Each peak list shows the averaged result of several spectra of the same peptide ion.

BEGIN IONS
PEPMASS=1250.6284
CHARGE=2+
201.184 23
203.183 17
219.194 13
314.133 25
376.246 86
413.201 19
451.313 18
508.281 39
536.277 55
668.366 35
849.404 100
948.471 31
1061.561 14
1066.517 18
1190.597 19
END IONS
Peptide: [iTRAQ8plex]-AC[Carbamidomethyl]PTDVLEMIPWDGC[Carbamidomethyl]K[iTRAQ8plex]
Confidence: 99%
Alternative assignments: nothing close
Mods: an iTRAQ 8-plex tag on the N-terminus, carbamidomethylation on C2, carbamidomethylation on C15 and an iTRAQ 8-plex tag on K16 | Calculated monoisotopic mass: 2499.2421 Da | Cleavages seen: 9 of 15 | Protein: Photosystem I iron-sulfur center (psaC, P62090) | Protein positions: 20-35 | Taxon: Arabidopsis thaliana
Fragment matches: internal PTD 314.133, b1 376.246, internal PTDV 413.201, y1 451.313, a2 508.281, b2 536.277, y3 668.366, b5 849.404, b6 948.471, b7 1061.561, y6 1066.517, b8 1190.597

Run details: Derived from Arabidopsis thaliana. Fragmentation: HCD.